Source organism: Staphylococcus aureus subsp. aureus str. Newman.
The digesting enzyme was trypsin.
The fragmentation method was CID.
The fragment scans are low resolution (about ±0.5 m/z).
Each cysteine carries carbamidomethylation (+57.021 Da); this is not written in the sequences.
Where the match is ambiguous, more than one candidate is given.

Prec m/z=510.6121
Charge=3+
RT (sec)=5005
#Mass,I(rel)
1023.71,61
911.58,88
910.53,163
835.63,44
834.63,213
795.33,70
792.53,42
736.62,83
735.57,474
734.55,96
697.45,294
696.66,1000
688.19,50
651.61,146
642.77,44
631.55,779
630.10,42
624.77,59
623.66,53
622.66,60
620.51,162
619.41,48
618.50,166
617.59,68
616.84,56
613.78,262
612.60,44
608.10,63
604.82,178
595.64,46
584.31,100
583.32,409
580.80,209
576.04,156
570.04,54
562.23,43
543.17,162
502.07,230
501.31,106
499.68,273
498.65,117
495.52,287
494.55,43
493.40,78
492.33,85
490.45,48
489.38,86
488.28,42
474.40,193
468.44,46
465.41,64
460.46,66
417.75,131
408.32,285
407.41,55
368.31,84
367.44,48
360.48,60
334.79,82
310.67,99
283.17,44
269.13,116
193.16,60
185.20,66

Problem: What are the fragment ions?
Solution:
185.20: y1
269.13: b2
368.31: y6^2
408.32: y3
417.75: y7^2
468.44: b4
474.40: y8^2
489.38: y4-H2O
583.32: b5
584.31: b5+i
620.51: y5
631.55: y11^2
696.66: y12^2
735.57: y6
736.62: y6+i
795.33: b7
834.63: y7
835.63: y7+i
910.53: b8
911.58: b8+i
1023.71: b9

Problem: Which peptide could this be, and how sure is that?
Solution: HMAQDIVDLVSK(+8)R(+10) (confident)